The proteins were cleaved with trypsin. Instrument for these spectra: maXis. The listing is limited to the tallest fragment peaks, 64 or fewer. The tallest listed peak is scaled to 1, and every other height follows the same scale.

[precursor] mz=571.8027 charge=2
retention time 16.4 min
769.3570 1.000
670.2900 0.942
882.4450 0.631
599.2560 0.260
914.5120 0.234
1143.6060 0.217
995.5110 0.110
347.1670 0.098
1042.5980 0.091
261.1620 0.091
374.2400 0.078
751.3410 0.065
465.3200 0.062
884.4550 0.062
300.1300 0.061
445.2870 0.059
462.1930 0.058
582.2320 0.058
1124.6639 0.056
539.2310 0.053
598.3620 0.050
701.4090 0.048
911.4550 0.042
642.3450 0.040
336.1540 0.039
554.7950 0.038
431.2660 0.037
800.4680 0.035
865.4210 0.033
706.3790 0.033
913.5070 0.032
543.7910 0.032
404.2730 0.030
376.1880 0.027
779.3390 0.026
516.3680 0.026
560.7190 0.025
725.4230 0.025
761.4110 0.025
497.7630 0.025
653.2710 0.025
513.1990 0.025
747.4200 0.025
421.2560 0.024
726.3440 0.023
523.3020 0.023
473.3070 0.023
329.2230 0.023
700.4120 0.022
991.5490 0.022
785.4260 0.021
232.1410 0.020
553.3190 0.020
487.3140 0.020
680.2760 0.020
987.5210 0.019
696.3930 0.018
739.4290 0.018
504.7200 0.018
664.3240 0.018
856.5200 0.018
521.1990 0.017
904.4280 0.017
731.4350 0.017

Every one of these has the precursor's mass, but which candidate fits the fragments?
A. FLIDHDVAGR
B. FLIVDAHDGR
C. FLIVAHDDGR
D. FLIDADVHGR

C, which is FLIVAHDDGR. Matches (b and y ions) = 7 for A, 10 for B, 13 for C and 7 for D.

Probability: 99%
Interpreted peaks: 232.1410: y2 | 261.1620: b2 | 300.1300: y5(2+) | 347.1670: y3 | 374.2400: b3 | 421.2560: int IVAH | 462.1930: y4 | 473.3070: b4 | 582.2320: y5-NH3 | 599.2560: y5 | 653.2710: y6-NH3 | 670.2900: y6 | 751.3410: y7-H2O | 769.3570: y7 | 865.4210: y8-NH3 | 882.4450: y8 | 911.4550: b8 | 995.5110: y9